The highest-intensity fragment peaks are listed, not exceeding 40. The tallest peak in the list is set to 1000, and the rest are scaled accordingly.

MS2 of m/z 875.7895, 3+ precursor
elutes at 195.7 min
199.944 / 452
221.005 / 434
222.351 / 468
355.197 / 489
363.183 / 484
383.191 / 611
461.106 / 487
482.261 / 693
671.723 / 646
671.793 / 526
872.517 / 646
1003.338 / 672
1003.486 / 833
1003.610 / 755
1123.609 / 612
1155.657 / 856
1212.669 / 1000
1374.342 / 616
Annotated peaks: 872.517 y8, 1155.657 y10 +PW, 1212.669 y11 +G, 383.191 b4, 482.261 b5 +V, 355.197 a4
Match: [-17.0265]-QSALVSEFIAPESAGPWAELAISLR, probability 0.60

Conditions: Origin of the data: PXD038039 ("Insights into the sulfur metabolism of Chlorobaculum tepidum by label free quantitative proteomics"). The biological material was derived from Chlorobaculum tepidum TLS. Experimental condition: material: whole cell lysate; time: 40 hours post incubation. The protein sample was treated with trypsin for digestion. Fragmented by HCD.